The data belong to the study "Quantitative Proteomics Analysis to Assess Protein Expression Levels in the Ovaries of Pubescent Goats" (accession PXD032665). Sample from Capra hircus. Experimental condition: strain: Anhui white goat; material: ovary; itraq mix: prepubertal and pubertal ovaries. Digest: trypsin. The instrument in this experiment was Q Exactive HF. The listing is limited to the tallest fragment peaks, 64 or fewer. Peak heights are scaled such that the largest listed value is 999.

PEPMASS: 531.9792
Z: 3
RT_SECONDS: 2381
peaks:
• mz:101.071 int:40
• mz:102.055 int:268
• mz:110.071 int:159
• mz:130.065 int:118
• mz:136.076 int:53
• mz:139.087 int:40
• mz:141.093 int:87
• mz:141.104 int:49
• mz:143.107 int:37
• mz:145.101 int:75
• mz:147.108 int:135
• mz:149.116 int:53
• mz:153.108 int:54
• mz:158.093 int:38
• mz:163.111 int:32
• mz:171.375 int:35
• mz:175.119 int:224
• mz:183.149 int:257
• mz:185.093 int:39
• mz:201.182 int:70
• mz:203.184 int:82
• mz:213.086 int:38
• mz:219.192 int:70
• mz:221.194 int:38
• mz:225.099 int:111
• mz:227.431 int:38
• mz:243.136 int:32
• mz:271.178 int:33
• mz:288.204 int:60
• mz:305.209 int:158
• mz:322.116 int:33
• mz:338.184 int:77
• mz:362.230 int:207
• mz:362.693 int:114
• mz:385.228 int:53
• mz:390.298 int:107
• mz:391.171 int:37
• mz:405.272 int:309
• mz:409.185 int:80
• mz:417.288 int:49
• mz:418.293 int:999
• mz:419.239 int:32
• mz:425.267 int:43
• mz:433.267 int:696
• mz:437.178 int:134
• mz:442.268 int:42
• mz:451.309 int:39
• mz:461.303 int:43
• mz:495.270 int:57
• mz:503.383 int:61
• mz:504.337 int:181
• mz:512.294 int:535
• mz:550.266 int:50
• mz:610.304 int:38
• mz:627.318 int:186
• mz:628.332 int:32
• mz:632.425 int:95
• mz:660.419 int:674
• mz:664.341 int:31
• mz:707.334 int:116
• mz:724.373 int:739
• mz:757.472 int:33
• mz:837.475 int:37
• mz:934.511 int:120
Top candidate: [+304.2054]-LIEPIPDSHIR
Est. probability: 0.99
Mods: an iTRAQ 8-plex tag on the N-terminus; Chemical formula: C65[13C]7H120N19[15N]O20; Mass error: -2.2 ppm; Share of listed intensity explained: 61%; Bonds covered: 9 of 10; Protein: E3 ubiquitin-protein ligase Midline-1 (MID1, A0A452EDX1); Residues the ladder does not order: I2-E3
Assigned peaks: 175.12 (y1); 288.20 (y2); 425.27 (y3); 512.29 (y4); 627.32 (y5); 724.37 (y6); 362.69 (y6^2); 419.24 (y7^2); 934.51 (y8); 418.29 (b1); 660.42 (b3); 757.47 (b4); 158.09 (y1-NH3); 271.18 (y2-NH3); 495.27 (y4-NH3); 610.30 (y5-NH3); 707.33 (y6-NH3); 390.30 (a1); 503.38 (a2); 632.43 (a3); 185.09 (internal PD-CO); 213.09 (internal PD); 225.10 (internal SH); 243.14 (internal IE); 338.18 (internal SHI); 437.18 (internal PDSH); 550.27 (internal PDSHI); 102.06 (immonium E); 110.07 (immonium H)